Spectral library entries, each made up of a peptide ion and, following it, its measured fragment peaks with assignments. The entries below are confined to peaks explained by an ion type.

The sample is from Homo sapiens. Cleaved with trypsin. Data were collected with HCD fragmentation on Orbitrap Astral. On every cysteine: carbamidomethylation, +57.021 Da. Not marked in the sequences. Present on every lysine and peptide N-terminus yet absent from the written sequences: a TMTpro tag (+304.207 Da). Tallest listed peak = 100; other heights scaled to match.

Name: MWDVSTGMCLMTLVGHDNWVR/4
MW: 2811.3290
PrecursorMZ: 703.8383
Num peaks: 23
159.091 13 imm W
175.118 9 y1
246.128 11 internal-CL-CO
274.123 25 internal-CL
305.213 16 intact tag
349.098 12 internal-GMC
404.695 11 y6-H2O++
405.160 12 internal-MCL
413.701 13 y6++
436.255 31 b1
548.282 15 y9++
574.308 16 y4
622.333 8 b2
689.334 8 y5
699.333 24 p-H2O++++
737.362 100 b3
836.426 14 b4
883.426 49 y7
894.920 12 y15++
982.479 26 y8
1095.562 23 y9
1196.623 23 y10
1327.666 23 y11
Confidence: firm

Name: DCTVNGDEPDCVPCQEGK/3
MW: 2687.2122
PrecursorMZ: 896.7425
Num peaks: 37
185.091 8 internal-PD-CO
213.087 25 internal-PD
230.096 14 internal-PC-CO
245.075 6 internal-DE
258.090 35 internal-PC
287.097 5 internal-NGD
289.094 5 internal-CQ
305.214 9 intact tag
373.117 31 internal-PDC
386.150 8 internal-PCQ
420.242 14 b1
451.320 16 y1
454.727 5 y5-NH3++
508.342 35 y2
511.764 25 y6++
515.191 12 internal-PCQE
580.271 8 b2
637.384 40 y3
663.317 6 b3-H2O
681.321 23 b3
747.432 6 y4-H2O
748.416 10 y4-NH3
765.442 31 y4
780.388 31 b4
894.436 18 b5
925.477 13 y5
951.462 5 b6
1004.514 5 y6-H2O
1022.526 100 y6
1049.452 9 b7-NH3
1066.482 25 b7
1167.526 9 a8
1178.503 9 b8-NH3
1195.517 63 b8
1407.601 6 b10
1567.625 9 b11
1666.694 8 b12
Confidence: firm

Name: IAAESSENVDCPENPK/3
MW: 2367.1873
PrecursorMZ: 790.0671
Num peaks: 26
199.108 8 internal-PE-CO
226.084 6 internal-EN-H2O
227.102 21 internal-PE
244.092 9 internal-EN
305.215 18 intact tag
331.123 8 internal-SEN
341.144 27 internal-PEN
390.302 9 a1
418.297 17 b1
435.752 6 y5-H2O++
451.322 19 y1
489.337 26 b2
532.375 8 a3
548.373 100 y2
560.371 24 b3
661.424 7 a4
662.415 19 y3
689.411 32 b4
776.448 12 b5
835.484 5 a6
845.463 8 b6-H2O
863.482 18 b6
888.513 29 y5
992.519 20 b7
1106.567 13 b8
1163.564 7 y7
Confidence: firm

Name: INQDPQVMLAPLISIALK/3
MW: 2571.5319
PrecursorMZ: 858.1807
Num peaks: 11
324.228 28 internal-PLI
325.185 10 internal-PQV
418.299 9 b1
451.319 58 y1
564.402 41 y2
635.438 31 y3
748.521 17 y4
775.426 100 b4
835.552 37 y5
1000.535 26 b6
1414.772 46 b10
Confidence: firm

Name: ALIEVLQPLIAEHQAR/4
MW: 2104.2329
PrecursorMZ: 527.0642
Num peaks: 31
183.148 33 internal-PL-CO
201.123 9 internal-EV-CO
211.144 32 internal-PL
225.124 9 internal-IE-H2O
229.116 5 internal-EV
242.149 10 internal-LQ
243.133 4 internal-IE
246.155 5 y2
256.140 5 y4++
324.227 4 internal-PLI
356.183 6 y6++
357.187 8 y3-NH3
374.216 4 y3
376.252 37 b1
489.335 100 b2
511.271 18 y4
517.787 33 y9++
572.810 30 y10-H2O++
573.304 11 y10-NH3++
602.419 27 b3
640.318 9 y5
687.893 7 y12++
711.353 44 y6
731.461 70 b4
824.434 42 y7
830.525 20 b5
937.522 16 y8
943.611 6 b6
1017.540 6 y9-NH3
1034.571 44 y9
1145.602 4 y10-NH3
Confidence: firm